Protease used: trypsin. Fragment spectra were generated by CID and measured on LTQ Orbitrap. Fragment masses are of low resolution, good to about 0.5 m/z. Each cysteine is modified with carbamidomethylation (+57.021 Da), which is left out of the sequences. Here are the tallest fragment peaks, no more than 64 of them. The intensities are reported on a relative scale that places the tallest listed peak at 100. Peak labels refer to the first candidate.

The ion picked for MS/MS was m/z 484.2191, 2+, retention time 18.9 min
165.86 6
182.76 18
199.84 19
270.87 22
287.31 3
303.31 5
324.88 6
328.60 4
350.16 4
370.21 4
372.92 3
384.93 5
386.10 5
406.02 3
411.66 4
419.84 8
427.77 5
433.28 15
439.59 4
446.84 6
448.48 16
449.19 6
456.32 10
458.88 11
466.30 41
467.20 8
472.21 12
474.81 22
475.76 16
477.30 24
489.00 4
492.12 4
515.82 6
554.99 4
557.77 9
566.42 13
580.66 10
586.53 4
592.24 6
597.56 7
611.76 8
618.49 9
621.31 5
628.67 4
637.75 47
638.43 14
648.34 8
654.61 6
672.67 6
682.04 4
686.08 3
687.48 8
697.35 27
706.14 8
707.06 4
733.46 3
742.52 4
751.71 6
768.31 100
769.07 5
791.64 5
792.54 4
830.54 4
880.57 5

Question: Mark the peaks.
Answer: 199.84 [b2], 433.28 [y3-H2O], 566.42 [y4], 697.35 [y5], 768.31 [y6]

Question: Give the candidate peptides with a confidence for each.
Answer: AQAMDFER (fairly high, 90%)

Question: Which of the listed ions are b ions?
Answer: b2.